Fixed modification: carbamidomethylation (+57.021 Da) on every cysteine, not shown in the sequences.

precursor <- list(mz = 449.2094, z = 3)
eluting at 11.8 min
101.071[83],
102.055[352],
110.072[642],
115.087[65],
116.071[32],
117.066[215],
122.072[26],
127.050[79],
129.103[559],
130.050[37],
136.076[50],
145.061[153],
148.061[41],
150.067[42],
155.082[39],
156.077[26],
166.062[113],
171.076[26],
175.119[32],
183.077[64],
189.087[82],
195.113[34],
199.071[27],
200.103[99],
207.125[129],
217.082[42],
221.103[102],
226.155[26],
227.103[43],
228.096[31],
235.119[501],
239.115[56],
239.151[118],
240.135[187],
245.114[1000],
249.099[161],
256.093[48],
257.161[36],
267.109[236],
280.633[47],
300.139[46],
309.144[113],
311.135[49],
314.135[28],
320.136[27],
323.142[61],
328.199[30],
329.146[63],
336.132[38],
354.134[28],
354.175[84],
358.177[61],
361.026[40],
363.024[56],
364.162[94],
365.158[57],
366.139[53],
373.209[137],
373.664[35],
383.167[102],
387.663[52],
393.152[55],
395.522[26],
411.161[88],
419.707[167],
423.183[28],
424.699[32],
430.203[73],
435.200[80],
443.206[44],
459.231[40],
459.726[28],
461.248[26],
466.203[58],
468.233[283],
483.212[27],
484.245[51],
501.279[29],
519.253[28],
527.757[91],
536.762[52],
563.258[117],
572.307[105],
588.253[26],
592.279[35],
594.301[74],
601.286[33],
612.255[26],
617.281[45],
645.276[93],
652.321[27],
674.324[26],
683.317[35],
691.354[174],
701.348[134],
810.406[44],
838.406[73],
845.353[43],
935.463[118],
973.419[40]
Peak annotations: 148.061: y1, 245.114: y2, 373.209: y3, 572.307: y5, 701.348: y6, 838.406: y7, 419.707: y7 2+, 935.463: y8, 468.233: y8 2+, 536.762: y9 2+, 358.177: y9 3+, 601.286: y10 2+, 430.203: y11 3+, 145.061: b2, 411.161: b4, 645.276: b6, 323.142: b6 2+, 387.663: b7 2+, 845.353: b8, 423.183: b8 2+, 973.419: b9, 130.050: y1-H2O, 227.103: y2-H2O, 484.245: y4-NH3, 459.231: y8-H2O 2+, 459.726: y8-NH3 2+, 527.757: y9-H2O 2+, 592.279: y10-H2O 2+, 127.050: b2-H2O, 256.093: b3-H2O, 393.152: b4-H2O, 314.135: b6-H2O 2+, 117.066: a2, 383.167: a4, 617.281: a6, 443.206: precursor-H2O 3+, 189.087: internal SE-CO, 199.071: internal SE-H2O, 200.103: internal AQ, 207.125: internal HP-CO, 217.082: internal SE, 226.155: internal KP, 235.119: internal HP, 239.115: internal EH-CO, 249.099: internal EH-H2O, 257.161: internal QK, 267.109: internal EH, 311.135: internal EAQ-H2O, 328.199: internal AQK, 329.146: internal EAQ, 364.162: internal EHP, 435.200: internal PHEA, 466.203: internal HEAQ, 563.258: internal PHEAQ, 691.354: internal PHEAQK, 101.071: imm Q, 102.055: imm E, 110.072: imm H
Best candidate: GSEHPHEAQKPE
ID confidence: 99%
Alternatives: none found
Modifications: none; Bonds covered: 11 of 11; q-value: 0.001; Species: Bacillus amyloliquefaciens; Observed mass: 1344.606 Da; Stretches of unproven order: none

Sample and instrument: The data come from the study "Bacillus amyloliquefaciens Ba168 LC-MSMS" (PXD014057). Sample species: Bacillus amyloliquefaciens. Culture supernatant proteins precipitated with ammonium sulfate, FASP digestion with trypsin, C18 desalting; nanoLC-MS/MS on C18 (60 min gradient) with Q Exactive, positive mode, data-dependent top10 HCD. The sample: strain: Ba168 (CGMCC 6462); material: culture supernatant proteins; medium: inorganic nitrogen medium (glucose, ammonium sulfate); time: 72 h; extract: ammonium sulfate precipitate, tryptic digest. Proteins were subjected to digestion with trypsin. Note that the instrument was Q Exactive.